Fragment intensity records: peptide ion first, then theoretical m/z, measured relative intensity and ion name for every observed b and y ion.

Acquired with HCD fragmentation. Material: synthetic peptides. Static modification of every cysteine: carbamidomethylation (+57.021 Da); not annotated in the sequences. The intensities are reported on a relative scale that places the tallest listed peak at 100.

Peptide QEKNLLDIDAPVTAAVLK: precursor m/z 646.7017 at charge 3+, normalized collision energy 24
147.11	1 = y1
258.11	1 = b2
260.20	2 = y2
307.17	1 = b5++
359.27	1 = y3
363.71	3 = b6++
399.76	75 = y8++
421.22	17 = b7++
430.30	1 = y4
435.28	12 = y9++
477.77	8 = b8++
492.79	1 = y10++
501.34	3 = y5
535.28	41 = b9++
549.33	1 = y11++
570.80	24 = b10++
602.39	14 = y6
613.33	4 = b5
619.32	1 = b11++
701.46	10 = y7
726.41	5 = b6
790.42	1 = b15++
798.51	100 = y8
841.44	17 = b7
869.55	18 = y9
954.53	1 = b8
984.57	35 = y10
1069.55	5 = b9
1097.66	3 = y11
1140.59	13 = b10
1212.68	6 = y12

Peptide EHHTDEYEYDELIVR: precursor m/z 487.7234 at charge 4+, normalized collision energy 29
175.12	26 = y1
194.14	5 = y3++
250.68	4 = y4++
267.11	2 = b2
274.19	50 = y2
375.15	2 = b6++
387.27	100 = y3
404.17	5 = b3
456.68	12 = b7++
500.36	46 = y4
505.22	2 = b4
521.20	32 = b8++
521.21	32 = b12+++
602.73	6 = b9++
620.24	6 = b5
629.40	18 = y5
660.24	18 = b10++
724.77	5 = b11++
744.43	9 = y6
749.28	18 = b6
912.35	17 = b7
1041.39	25 = b8
1204.45	1 = b9
1319.48	3 = b10

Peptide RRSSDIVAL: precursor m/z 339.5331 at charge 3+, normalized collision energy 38
132.10	17 = y1
157.11	2 = b2++
200.62	1 = b3++
203.14	2 = y2
244.14	5 = b4++
301.65	100 = b5++
358.20	5 = b6++
407.73	2 = b7++
602.30	5 = b5
715.38	2 = b6

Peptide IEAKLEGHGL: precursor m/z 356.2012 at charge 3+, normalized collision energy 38
132.10	100 = y1
189.12	24 = y2
243.13	36 = b2
326.18	77 = y3
383.20	41 = y4
442.27	16 = b4
512.25	59 = y5
625.33	41 = y6

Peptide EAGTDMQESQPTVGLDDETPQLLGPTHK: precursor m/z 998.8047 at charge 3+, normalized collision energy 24
147.11	2 = y1
201.09	3 = b2
258.11	4 = b3
284.17	1 = y2
359.16	4 = b4
383.23	1 = y7++
474.18	5 = b5
482.27	4 = y4
495.79	17 = y9++
539.29	22 = y5
546.31	6 = y10++
605.22	5 = b6
610.84	2 = y11++
652.38	8 = y6
668.35	4 = y12++
725.86	5 = y13++
733.28	6 = b7
765.46	4 = y7
782.40	3 = y14++
810.92	28 = y15++
860.45	8 = y16++
862.32	7 = b8
910.97	3 = y17++
949.36	3 = b9
959.50	100 = y18++
990.57	26 = y9
1023.53	9 = y19++
1067.04	37 = y20++
1077.42	13 = b10
1091.62	7 = y10
1131.57	35 = y21++
1195.60	23 = y22++
1220.66	4 = y11
1261.12	15 = y23++
1275.52	1 = b12
1318.63	14 = y24++
1335.69	4 = y12
1369.15	2 = y25++
1374.58	4 = b13
1397.66	4 = y26++
1424.65	1 = b27++
1431.61	2 = b14
1450.72	7 = y13
1544.69	1 = b15
1563.80	1 = y14
1620.82	8 = y15
1719.89	1 = y16
1917.99	3 = y18